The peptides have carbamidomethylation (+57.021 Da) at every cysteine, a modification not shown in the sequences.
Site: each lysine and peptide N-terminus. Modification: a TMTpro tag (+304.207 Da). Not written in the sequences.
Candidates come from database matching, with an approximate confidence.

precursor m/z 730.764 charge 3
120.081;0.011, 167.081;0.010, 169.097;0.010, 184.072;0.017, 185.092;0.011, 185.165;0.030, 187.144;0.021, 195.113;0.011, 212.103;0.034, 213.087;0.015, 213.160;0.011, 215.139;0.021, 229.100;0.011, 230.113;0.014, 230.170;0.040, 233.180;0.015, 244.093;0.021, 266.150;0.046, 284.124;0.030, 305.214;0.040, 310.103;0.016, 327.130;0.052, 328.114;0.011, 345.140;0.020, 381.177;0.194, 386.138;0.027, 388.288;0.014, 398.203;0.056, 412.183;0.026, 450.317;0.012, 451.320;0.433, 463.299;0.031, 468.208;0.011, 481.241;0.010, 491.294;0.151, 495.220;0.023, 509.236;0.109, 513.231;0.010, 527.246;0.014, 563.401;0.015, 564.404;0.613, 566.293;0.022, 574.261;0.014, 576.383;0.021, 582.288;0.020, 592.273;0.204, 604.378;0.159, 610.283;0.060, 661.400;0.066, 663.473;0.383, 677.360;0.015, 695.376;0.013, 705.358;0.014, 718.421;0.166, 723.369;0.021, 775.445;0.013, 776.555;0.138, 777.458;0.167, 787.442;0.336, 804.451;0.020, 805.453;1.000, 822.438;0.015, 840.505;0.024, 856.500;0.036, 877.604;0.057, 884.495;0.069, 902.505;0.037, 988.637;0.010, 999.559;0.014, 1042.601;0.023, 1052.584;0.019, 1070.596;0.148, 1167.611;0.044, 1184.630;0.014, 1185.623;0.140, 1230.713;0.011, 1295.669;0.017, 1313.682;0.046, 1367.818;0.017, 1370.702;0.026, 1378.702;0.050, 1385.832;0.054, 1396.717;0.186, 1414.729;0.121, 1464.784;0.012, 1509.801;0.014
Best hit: WIGGSPPADQTLVIK (prob. 99%)
Modified residues: only the fixed ones
Calculated mass: 2189.2705 Da
Share of listed intensity explained: 86%
Bonds covered: 14 of 14
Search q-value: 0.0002
Organism: Rattus norvegicus
Residues whose order the peaks leave open: none
Marked peaks:
mz,ion
805.453,b5
564.404,y2
451.320,y1
663.473,y3
787.442,b5-H2O
381.177,internal-PPAD
1396.717,b11-H2O
777.458,a5
718.421,b4
604.378,b2
491.294,b1
1070.596,b8
1185.623,b9
776.555,y4
1414.729,b11
509.236,internal-PPADQ
884.495,b6-H2O
661.400,b3
610.283,internal-PPADQT
877.604,y5
1385.832,y10
327.130,internal-DQT-H2O
266.150,internal-PPA
1313.682,b10
1167.611,b9-H2O
305.214,intact tag
902.505,b6
212.103,internal-QT-H2O
463.299,a1
185.165,internal-LV-CO
284.124,internal-PAD
412.183,internal-PADQ
1042.601,a8
215.139,internal-TL
576.383,a2
187.144,internal-TL-CO
244.093,internal-DQ
345.140,internal-DQT
1052.584,b8-H2O
1367.818,y10-H2O
1295.669,b10-H2O
999.559,b7
1509.801,b12-H2O
230.113,internal-QT
185.092,internal-SP
195.113,internal-PP
213.160,internal-LV
513.231,internal-PADQT
988.637,y6-NH3
167.081,internal-SP-H2O
169.097,internal-PA

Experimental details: Sample species: Rattus norvegicus. Conditions of this sample: material: hippocampus; time: young adult (8 weeks old at start); tmt mix: ethanol gavage and water gavage rats; fraction: 12. The protein sample was treated with trypsin for digestion. These spectra were measured on Q Exactive HF.